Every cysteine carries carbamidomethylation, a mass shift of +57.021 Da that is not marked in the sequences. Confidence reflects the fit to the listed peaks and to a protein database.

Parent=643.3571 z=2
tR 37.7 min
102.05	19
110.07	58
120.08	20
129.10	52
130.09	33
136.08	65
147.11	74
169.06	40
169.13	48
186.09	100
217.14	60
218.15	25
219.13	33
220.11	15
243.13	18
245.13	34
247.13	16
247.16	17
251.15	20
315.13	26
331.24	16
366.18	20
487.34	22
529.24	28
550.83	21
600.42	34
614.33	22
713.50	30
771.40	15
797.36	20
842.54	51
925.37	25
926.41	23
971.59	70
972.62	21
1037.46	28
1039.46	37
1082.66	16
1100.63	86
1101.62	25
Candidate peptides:
- GQEEELLRIAK (99%)
Modified residues: none | Molecular formula: C55H96N16O19 | Monoisotopic mass: 1284.7038 Da | Precursor mass error: -3.2 ppm | Share of listed intensity explained: 50% | Backbone bonds with an ion: 9 of 10 | Taxon: Homo sapiens | Precursor neutral mass: 1284.700 Da
Marked peaks: 102.05 -> immonium E, 129.10 -> y1-H2O, 130.09 -> y1-NH3, 147.11 -> y1, 169.06 -> b2-NH3, 186.09 -> b2, 218.15 -> y2, 243.13 -> internal-EL, 315.13 -> b3, 331.24 -> y3, 487.34 -> y4, 600.42 -> y5, 713.50 -> y6, 842.54 -> y7, 971.59 -> y8, 1100.63 -> y9

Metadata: Species of origin: Homo sapiens. Enzyme: trypsin. Fragmentation | HCD.